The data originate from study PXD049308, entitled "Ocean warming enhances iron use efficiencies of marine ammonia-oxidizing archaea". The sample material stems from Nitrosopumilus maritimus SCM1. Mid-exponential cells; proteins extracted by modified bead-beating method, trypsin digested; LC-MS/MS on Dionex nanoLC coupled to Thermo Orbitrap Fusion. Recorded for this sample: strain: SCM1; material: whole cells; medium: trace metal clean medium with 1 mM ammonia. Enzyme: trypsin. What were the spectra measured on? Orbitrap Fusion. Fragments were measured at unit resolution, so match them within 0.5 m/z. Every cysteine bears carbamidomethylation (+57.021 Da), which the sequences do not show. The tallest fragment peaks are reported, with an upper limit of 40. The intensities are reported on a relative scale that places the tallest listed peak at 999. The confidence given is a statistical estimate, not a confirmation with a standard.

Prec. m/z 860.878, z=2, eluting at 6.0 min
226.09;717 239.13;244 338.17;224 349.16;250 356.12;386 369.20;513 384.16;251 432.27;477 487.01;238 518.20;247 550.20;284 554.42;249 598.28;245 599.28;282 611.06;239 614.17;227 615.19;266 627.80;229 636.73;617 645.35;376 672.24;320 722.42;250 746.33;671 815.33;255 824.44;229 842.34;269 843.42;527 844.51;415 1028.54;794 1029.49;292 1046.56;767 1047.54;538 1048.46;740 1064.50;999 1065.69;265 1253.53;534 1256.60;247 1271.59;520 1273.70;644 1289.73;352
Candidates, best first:
1. GM[Oxidation]GDAPQPQTTASSGDGK 50%
2. GMGDAPQP[Oxidation]QTTASSGDGK 5%
3. none of these 45%
The peaks do not settle the modification site.
What each peak is (best match): a4 = 349.16, y6 = 550.20, y8 = 722.42, y11 = 1048.46, y13-NH3 = 1256.60, y13 = 1273.70